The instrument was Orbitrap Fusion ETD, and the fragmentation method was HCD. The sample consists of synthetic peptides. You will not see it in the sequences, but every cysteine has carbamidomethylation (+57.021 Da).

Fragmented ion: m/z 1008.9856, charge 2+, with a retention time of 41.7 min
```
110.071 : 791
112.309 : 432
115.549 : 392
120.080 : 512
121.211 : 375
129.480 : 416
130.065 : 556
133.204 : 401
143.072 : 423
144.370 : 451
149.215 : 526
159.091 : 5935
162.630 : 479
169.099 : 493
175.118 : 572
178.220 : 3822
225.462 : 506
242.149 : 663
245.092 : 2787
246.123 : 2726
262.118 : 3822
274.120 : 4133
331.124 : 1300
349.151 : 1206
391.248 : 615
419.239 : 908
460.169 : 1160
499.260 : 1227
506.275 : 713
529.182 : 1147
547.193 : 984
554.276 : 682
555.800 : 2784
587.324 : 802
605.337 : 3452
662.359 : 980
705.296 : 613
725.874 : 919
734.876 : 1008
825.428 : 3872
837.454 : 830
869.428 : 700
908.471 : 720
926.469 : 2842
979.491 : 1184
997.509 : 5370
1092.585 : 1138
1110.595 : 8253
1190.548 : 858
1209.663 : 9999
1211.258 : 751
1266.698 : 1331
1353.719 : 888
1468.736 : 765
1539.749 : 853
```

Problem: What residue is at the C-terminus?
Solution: Glycine, G.

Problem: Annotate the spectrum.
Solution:
- imm H, 110.071
- imm W, 159.091
- b2, 169.099
- internal SW-CO, 246.123
- y2, 262.118
- internal SW, 274.120
- internal GSDA, 331.124
- y3, 349.151
- a4, 391.248
- b4, 419.239
- b10²⁺, 499.260
- b5, 506.275
- b11²⁺, 555.800
- b6-H2O, 587.324
- b6, 605.337
- b7, 662.359
- b15-H2O²⁺, 725.874
- b15²⁺, 734.876
- b8, 825.428
- b18-H2O²⁺, 869.428
- b9-H2O, 908.471
- b9, 926.469
- b10-H2O, 979.491
- b10, 997.509
- b11-H2O, 1092.585
- b11, 1110.595
- b12, 1209.663
- b13, 1266.698
- b14, 1353.719
- b15, 1468.736

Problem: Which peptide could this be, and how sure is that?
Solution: APLHSVGYTALVGSDAESWG (prob. 0.99)

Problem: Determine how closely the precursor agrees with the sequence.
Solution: Theoretical m/z = 1008.9867, thus error = -1.1 ppm.

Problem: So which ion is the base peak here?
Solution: m/z 1209.663 corresponds to b12, i.e. the first 12 residues (APLHSVGYTALV), charge 1+.

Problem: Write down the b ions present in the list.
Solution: b2, b4, b5, b6, b7, b8, b9, b10, b11, b12, b13, b14 and b15.

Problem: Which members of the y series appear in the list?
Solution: y2 and y3.